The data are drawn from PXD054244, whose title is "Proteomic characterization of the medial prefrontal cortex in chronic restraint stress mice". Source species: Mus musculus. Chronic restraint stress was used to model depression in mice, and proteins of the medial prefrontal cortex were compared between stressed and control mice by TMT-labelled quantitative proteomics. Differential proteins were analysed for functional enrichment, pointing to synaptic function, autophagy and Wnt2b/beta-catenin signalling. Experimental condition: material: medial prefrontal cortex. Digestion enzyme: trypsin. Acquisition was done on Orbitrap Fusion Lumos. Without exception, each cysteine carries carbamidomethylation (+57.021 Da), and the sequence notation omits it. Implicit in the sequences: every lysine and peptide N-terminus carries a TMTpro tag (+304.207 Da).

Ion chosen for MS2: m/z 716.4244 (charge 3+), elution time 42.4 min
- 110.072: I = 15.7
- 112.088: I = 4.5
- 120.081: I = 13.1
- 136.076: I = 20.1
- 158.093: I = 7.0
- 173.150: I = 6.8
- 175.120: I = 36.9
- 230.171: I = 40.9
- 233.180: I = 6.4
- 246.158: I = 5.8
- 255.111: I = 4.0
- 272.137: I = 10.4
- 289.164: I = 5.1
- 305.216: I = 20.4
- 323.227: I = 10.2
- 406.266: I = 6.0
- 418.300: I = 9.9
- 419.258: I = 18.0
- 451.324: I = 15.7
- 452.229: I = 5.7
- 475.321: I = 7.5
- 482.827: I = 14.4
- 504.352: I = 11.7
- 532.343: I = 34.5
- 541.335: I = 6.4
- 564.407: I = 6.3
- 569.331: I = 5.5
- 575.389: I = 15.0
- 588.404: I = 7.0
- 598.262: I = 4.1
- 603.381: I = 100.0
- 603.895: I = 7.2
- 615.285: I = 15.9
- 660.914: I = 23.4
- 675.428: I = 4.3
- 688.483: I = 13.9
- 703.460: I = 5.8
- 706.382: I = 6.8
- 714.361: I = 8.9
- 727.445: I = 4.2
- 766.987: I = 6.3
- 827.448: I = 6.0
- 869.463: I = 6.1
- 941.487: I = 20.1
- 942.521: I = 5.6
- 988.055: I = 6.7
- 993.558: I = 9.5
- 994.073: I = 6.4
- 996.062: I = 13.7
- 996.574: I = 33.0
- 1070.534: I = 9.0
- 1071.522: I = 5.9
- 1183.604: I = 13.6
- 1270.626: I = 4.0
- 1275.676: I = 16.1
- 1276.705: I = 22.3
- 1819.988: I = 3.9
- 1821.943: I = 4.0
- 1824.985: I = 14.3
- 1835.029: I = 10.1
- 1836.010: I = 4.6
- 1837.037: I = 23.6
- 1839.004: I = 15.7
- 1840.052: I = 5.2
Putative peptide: NLKLENLVYYNR
P(correct): 99%
Other possibilities: none
PTMs: only the fixed ones
Formula: C86[13C]14H161N21[15N]4O26
Calculated mass: 2146.2396 Da
Mass error: +5.5 ppm
Protein match: CaM kinase-like vesicle-associated protein (Camkv, Q3UHL1)
Measured neutral mass: 2146.251 Da
Peak assignments: 112.088 -> imm. R-NH3 | 136.076 -> imm. Y | 158.093 -> y1-NH3 | 175.120 -> y1 | 272.137 -> y2-NH3 | 289.164 -> y2 | 305.216 -> tag ion | 419.258 -> b1 | 452.229 -> y3 | 482.827 -> b3^2+ | 504.352 -> a2 | 532.343 -> b2 | 598.262 -> y4-NH3 | 603.895 -> b5^2+ | 615.285 -> y4 | 660.914 -> b6^2+ | 714.361 -> y5 | 766.987 -> b8^2+ | 827.448 -> y6 | 941.487 -> y7 | 1070.534 -> y8 | 1183.604 -> y9